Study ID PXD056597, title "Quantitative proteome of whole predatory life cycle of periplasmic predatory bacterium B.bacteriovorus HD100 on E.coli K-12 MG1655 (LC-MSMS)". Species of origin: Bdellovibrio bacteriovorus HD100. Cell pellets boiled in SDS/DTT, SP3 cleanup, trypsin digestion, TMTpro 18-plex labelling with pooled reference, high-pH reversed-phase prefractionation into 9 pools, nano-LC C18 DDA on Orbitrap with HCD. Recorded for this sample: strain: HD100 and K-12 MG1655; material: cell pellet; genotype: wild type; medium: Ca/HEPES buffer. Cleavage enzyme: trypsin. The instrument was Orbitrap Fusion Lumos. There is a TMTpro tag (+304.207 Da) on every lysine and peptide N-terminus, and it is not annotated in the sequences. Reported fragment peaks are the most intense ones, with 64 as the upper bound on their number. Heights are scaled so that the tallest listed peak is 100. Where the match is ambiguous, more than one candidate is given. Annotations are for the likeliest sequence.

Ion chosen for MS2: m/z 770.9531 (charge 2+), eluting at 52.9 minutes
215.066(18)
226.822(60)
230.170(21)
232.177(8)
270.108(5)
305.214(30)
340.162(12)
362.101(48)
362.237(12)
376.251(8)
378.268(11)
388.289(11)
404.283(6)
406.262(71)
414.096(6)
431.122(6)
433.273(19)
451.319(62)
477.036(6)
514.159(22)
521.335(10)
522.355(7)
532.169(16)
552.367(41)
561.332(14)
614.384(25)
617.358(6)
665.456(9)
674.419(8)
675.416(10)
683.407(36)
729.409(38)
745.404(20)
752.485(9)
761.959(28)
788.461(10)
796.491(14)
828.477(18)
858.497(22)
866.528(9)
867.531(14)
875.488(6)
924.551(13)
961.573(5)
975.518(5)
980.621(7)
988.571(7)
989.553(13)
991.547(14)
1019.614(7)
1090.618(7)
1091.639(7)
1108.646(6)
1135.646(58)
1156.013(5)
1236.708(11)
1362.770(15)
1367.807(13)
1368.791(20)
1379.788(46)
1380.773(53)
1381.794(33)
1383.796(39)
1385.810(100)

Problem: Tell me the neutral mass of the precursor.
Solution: From (m/z − 1.00728) × 2 we get 1539.892 Da.

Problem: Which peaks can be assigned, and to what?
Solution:
451.319 → y1
552.367 → y2
683.407 → y3
796.491 → y4
867.531 → y5
924.551 → y6
1135.646 → y8
406.262 → b1
617.358 → b3
858.497 → b6
378.268 → a1
340.162 → PNGA internal
305.214 → intact tag

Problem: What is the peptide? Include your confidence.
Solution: TPNGAIMTK - 0.99
Looks chimeric with: QQLNSLTK (2+, m/z 770.47): b2 561.332, y3 665.456, b3 674.419, y4 752.485, b4 788.461, y5 866.528, b5 875.488, b6 988.571